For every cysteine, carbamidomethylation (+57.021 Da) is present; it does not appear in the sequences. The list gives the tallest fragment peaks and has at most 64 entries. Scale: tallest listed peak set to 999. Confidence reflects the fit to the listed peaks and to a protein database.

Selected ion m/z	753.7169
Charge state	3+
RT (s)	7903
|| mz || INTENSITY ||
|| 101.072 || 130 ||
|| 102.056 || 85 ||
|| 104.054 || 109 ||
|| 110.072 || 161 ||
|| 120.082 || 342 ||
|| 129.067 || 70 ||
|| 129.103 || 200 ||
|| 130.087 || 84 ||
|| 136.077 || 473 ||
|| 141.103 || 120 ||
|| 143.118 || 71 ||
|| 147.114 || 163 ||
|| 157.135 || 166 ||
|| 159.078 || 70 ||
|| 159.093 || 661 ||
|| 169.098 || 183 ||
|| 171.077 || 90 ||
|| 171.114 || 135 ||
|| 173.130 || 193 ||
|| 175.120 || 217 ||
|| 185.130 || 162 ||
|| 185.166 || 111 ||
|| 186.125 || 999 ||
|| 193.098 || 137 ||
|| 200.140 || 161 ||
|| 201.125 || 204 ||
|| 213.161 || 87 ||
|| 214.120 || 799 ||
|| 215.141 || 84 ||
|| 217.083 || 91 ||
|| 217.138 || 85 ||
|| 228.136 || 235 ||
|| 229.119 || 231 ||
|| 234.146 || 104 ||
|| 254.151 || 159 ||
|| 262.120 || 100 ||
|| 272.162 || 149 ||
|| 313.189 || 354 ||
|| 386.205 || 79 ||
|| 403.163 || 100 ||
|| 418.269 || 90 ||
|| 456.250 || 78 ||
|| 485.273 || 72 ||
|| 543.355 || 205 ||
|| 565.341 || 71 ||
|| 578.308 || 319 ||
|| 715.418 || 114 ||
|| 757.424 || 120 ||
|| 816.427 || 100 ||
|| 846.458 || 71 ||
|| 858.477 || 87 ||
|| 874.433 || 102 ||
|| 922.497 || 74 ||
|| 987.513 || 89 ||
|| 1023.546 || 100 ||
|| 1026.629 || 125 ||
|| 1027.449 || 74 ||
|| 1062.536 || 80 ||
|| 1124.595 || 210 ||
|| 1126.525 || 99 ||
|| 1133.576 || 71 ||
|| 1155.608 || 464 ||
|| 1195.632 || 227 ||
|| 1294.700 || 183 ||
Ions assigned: 175.12 = y1 | 757.42 = y6 | 858.48 = y7 | 987.51 = y8 | 1155.61 = y10 | 578.31 = y10++ | 217.08 = b2 | 403.16 = b3 | 386.21 = y3-NH3 | 846.46 = y15-H2O++ | 456.25 = int NIVE | 102.06 = imm E | 120.08 = imm F | 159.09 = imm W
Peptide: TDWFNIVEVPAETPEKLDR (90%)
Error: +3.1 ppm | Intensity explained: 25% | Bonds covered: 7 of 18 | Organism: Candida albicans | Neutral mass: 2258.129 Da | Residues whose order the peaks leave open: T1-D2, F4-V9, P10-A11, P14-D18
Likely co-fragmented peptide: NVVATTEDLFALSK, 2+, precursor 754.41. Ions: 147.11 = y1 | 214.12 = b2 | 234.15 = y2 | 313.19 = b3 | 418.27 = y4 | 485.27 = b5 | 565.34 = y5 | 922.50 = y8 | 1023.55 = y9 | 1124.60 = y10 | 1195.63 = y11 | 1294.70 = y12

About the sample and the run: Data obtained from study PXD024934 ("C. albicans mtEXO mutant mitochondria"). Sample organism: Candida albicans. Recorded for this sample: material: isolated mitochondria; extract: FASP trypsin digest. Digestion was done with trypsin. The mass spectrometer used was LTQ Orbitrap Elite, with HCD as the fragmentation method.